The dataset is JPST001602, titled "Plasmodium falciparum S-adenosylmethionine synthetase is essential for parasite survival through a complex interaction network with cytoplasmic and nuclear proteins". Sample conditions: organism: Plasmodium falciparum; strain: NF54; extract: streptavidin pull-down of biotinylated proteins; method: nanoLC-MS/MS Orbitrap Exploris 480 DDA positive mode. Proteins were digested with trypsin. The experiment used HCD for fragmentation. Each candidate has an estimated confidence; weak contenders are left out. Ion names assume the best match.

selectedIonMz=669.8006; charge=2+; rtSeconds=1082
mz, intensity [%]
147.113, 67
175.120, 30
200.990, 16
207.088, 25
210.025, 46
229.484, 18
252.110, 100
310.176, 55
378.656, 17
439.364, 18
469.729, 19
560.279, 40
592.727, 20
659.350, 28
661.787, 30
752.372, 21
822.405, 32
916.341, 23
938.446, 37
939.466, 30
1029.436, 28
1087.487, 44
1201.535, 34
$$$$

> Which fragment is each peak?
147.113  y1
310.176  y2
1087.487  y8
1201.535  y9
252.110  b2
378.656  b6(2+)
916.341  b7
1029.436  b8

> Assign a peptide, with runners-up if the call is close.
HNFENNC(+57.02)IYK
ID confidence: 99%

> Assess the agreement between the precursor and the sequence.
The calculated value is m/z 669.7984, and the resulting error is +3.3 ppm.

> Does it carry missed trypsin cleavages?
Missed cleavages: none.